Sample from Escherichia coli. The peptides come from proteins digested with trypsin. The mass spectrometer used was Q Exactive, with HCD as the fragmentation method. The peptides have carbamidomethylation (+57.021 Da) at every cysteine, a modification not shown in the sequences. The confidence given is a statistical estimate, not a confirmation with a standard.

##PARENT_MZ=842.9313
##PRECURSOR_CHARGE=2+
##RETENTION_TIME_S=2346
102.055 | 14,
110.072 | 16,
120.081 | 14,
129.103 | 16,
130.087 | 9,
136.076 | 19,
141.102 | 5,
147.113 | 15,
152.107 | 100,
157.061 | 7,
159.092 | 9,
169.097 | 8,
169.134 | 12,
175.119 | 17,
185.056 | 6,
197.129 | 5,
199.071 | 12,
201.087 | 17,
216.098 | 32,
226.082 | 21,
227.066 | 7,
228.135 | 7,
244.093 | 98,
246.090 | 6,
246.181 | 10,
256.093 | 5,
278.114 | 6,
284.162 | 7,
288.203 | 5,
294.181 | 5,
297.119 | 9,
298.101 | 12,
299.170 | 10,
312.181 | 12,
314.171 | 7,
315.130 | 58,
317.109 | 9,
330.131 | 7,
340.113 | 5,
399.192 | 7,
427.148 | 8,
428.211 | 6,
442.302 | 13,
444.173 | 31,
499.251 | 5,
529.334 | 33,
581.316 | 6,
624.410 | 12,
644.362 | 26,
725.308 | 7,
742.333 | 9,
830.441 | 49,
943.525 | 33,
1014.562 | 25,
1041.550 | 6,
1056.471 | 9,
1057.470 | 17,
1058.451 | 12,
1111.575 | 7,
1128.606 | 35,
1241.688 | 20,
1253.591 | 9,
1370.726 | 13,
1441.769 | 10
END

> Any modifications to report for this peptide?
Yes. On the peptide: crotonylation on K12.

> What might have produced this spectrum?
NEAELNALWDSK(cr)VK (0.99)

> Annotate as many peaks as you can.
y(1) at 147.11, y(2) at 246.18, y(3) at 442.30, y(4) at 529.33, y(5) at 644.36, y(6) at 830.44, y(7) at 943.53, y(8) at 1014.56, y(9) at 1128.61, y(10) at 1241.69, y(11) at 1370.73, y(12) at 1441.77, b(2) at 244.09, b(3) at 315.13, b(4) at 444.17, b(7) at 742.33, y(1)-H2O at 129.10, y(1)-NH3 at 130.09, y(9)-NH3 at 1111.58, b(2)-H2O at 226.08, b(2)-NH3 at 227.07, b(3)-H2O at 297.12, b(3)-NH3 at 298.10, b(4)-NH3 at 427.15, b(7)-NH3 at 725.31, a(2) at 216.10, EA internal at 201.09, LN internal at 228.14, SK(cr) internal at 284.16, LNA internal at 299.17, AEL internal at 314.17, EAE internal at 330.13, AELN internal at 428.21, imm(E) at 102.06, imm(W) at 159.09

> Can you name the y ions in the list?
y1, y2, y3, y4, y5, y6, y7, y8, y9, y10, y11 and y12.